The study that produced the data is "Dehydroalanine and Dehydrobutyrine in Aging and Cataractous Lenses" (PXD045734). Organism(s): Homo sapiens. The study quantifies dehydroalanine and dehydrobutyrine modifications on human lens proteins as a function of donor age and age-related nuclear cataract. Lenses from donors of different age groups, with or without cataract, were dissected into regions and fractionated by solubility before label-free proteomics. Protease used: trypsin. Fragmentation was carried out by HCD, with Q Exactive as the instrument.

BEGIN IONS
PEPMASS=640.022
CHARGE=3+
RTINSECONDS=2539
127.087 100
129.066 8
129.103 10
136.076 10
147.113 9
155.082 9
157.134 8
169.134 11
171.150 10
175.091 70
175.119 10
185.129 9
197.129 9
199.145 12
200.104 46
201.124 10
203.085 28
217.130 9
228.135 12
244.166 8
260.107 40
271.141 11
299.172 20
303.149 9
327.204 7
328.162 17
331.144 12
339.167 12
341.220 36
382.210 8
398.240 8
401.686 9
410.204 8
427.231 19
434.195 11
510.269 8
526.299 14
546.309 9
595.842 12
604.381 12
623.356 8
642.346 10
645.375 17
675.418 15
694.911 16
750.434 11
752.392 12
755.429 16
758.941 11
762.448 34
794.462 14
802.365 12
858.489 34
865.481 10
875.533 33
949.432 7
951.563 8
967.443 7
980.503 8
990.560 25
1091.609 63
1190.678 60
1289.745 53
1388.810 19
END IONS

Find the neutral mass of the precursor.
The calculation (m/z − 1.00728) × 3 returns 1917.044 Da.

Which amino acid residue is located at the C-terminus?
Lysine [K].

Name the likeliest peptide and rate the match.
AMGAAQVVVTDLSATRLSK (99%)

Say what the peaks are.
- y1, 147.113
- y5, 604.381
- y6, 675.418
- y7, 762.448
- y8, 875.533
- y9, 990.560
- y10, 1091.609
- y10++, 546.309
- y11, 1190.678
- y11++, 595.842
- y12, 1289.745
- y12++, 645.375
- y13, 1388.810
- y13++, 694.911
- y14++, 758.941
- y15++, 794.462
- y17++, 858.489
- b2, 203.085
- b3, 260.107
- b4, 331.144
- y1-H2O, 129.103
- y14-NH3++, 750.434
- a2, 175.091
- a4, 303.149
- int(GA), 129.066
- int(VV-CO), 171.150
- int(VV), 199.145
- int(AQ), 200.104
- int(VT), 201.124
- int(QV), 228.135
- int(AAQ), 271.141
- int(AQV), 299.172
- int(QVV), 327.204
- int(GAAQ), 328.162
- int(AQVV), 398.240
Likely co-fragmented peptide: LALDIEIATYR [z=2] - y1 175.119, b2 185.129, y4 510.269, y5 623.356, y6 752.392, y7 865.481, y8 980.503